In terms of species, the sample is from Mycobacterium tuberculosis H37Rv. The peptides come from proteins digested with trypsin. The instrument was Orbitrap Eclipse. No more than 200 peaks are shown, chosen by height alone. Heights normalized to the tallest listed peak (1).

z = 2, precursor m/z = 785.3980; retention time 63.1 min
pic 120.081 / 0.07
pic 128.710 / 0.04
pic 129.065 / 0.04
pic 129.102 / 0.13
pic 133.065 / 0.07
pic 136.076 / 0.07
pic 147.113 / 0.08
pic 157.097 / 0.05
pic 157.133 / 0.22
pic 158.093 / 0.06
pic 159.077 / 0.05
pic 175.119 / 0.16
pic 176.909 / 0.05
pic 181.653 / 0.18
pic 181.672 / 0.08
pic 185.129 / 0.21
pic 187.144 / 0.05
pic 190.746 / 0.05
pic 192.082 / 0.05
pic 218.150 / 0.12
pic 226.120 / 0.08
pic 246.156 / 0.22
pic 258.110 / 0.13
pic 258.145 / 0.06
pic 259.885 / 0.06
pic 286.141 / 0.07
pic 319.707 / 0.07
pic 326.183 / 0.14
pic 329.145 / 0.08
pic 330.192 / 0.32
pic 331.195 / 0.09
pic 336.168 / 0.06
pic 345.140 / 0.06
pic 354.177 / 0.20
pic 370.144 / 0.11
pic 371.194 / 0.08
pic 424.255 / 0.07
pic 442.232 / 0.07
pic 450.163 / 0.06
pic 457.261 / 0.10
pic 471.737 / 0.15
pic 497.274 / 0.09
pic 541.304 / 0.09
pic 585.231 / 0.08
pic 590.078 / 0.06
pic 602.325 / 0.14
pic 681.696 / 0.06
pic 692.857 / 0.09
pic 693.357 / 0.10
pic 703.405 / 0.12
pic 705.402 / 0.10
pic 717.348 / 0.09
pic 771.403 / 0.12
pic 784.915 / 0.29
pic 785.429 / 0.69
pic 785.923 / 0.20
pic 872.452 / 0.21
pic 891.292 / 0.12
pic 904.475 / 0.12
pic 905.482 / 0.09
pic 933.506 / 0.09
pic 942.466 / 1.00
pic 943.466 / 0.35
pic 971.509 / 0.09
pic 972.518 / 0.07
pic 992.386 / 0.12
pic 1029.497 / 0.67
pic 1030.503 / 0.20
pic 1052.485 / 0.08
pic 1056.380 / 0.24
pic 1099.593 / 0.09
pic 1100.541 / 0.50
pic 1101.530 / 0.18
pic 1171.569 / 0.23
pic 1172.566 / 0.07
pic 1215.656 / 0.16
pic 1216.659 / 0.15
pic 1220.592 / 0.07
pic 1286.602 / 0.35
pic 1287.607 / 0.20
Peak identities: 175.12 = y1 +R, 246.16 = y2 +A, 602.33 = y5 +IQD, 717.35 = y6 +D, 942.47 = y8 +PQ, 471.74 = y8++, 1029.50 = y9 +S, 1100.54 = y10 +A, 1171.57 = y11 +A, 1286.60 = y12 +D, 185.13 = b2 +AL, 541.30 = b6, 158.09 = y1-NH3, 157.13 = a2, 159.08 = internal AS, 226.12 = internal PQ, 258.11 = internal DAA, 286.14 = internal VDA, 345.14 = internal DAAS, 943.47 = y8 isotope, 1030.50 = y9 isotope, 1172.57 = y11 isotope, 1287.61 = y12 isotope
Possible identities:
  ALVDAASPQDIQDAR (very strong, 99%)
Elemental formula: C65H108N20O25
Monoisotopic mass: 1568.7794 Da
Share of listed intensity explained: 44%
Bond coverage: 10 of 14
Neutral mass: 1568.781 Da